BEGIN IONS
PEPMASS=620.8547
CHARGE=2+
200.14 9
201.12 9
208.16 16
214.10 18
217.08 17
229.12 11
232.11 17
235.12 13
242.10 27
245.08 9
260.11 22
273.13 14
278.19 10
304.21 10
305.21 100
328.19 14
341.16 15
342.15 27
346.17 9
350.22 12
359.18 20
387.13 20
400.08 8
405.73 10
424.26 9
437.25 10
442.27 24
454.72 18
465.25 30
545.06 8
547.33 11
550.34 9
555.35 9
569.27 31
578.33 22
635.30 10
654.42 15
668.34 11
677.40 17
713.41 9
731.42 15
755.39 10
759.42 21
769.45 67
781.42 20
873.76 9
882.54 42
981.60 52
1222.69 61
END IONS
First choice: QMVIDVLHPGK[+4.0251] (high, 99%)
Molecular formula: C55H89[2H]4N15O15S; Monoisotopic mass: 1239.6947 Da; Precursor mass error: +0.1 ppm; Bonds covered: 8 of 10; Source protein: Small ribosomal subunit protein eS24 (RPS24, P62847); Residues: 22-32; Species: Homo sapiens; Measured neutral mass: 1239.695 Da
Matched peaks: 201.12 int(ID-CO), 208.16 y2, 229.12 int(ID), 232.11 a2, 235.12 int(HP), 242.10 b2-H2O, 260.11 b2, 305.21 y3, 328.19 int(VID), 341.16 b3-H2O, 342.15 b3-NH3, 350.22 int(VLH), 359.18 b3, 424.26 y4-H2O, 442.27 y4, 465.25 int(DVLH), 555.35 y5, 569.27 b5-H2O, 654.42 y6, 668.34 b6-H2O, 769.45 y7, 781.42 b7-H2O, 882.54 y8, 981.60 y9

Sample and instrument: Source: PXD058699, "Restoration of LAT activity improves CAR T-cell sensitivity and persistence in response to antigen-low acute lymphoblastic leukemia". The sample originates from Homo sapiens. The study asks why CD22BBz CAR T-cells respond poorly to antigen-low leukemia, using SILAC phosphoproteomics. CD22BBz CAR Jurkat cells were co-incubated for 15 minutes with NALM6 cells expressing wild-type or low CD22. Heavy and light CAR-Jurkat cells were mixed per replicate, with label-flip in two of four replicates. Digested with trypsin. The instrument in this experiment was Q Exactive HF-X. These are deconvoluted peaks, so an ion of higher charge, the precursor included, can appear at its 1+ m/z.